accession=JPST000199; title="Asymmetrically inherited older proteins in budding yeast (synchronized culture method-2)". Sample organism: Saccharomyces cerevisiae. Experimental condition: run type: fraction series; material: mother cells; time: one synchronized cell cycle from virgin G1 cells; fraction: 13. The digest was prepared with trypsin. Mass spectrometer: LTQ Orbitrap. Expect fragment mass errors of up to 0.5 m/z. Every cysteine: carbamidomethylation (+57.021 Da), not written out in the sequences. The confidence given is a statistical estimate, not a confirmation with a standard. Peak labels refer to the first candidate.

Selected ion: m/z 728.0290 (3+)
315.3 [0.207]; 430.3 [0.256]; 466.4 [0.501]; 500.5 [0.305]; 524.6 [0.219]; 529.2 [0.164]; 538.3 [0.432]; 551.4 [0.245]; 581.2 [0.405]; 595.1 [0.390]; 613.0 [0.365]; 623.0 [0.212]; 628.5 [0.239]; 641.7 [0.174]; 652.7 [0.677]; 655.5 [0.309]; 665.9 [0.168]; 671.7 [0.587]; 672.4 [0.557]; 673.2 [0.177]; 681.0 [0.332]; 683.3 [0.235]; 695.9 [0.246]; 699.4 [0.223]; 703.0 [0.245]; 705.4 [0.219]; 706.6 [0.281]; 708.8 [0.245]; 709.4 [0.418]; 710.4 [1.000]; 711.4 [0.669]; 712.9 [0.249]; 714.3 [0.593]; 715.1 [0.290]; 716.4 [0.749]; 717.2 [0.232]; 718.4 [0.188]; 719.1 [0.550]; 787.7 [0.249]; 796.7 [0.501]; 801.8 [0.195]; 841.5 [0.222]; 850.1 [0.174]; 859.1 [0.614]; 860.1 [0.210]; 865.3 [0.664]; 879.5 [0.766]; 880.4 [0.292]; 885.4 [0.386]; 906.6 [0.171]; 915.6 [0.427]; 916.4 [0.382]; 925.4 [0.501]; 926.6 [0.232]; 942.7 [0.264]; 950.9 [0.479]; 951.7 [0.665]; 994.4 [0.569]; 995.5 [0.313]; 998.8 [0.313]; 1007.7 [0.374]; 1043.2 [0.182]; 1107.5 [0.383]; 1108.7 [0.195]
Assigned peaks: 466.4 is y3; 581.2 is y4; 709.4 is y5; 879.5 is y7; 994.4 is y8; 1107.5 is y9; 623.0 is y10(2+); 671.7 is y11(2+); 796.7 is y13(2+); 865.3 is y14(2+); 915.6 is y15(2+); 950.9 is y16(2+); 1007.7 is y17(2+); 1043.2 is y18(2+); 695.9 is y18(3+); 841.5 is b8; 538.3 is b10(2+); 595.1 is b11(2+); 652.7 is b12(2+); 681.0 is b13(2+); 801.8 is b15(2+); 859.1 is b16(2+); 906.6 is y15-H2O(2+); 850.1 is b16-H2O(2+); 880.4 is y7 M+1; 995.5 is y8 M+1; 1108.7 is y9 M+1
Best candidate: PAIATHYSPHLDGLQDYQR [confident, 99%]
PTMs: none | Formula: C97H144N28O30 | Intensity explained: 46% | Cleavages seen: 15 of 18 | Source protein: Acetyl-coenzyme A synthetase 1 (ACS1, Q01574) | Organism: Saccharomyces cerevisiae | Peptide ends: one end was not made by the enzyme | Order taken from the database: Y7-S8, Y17-R19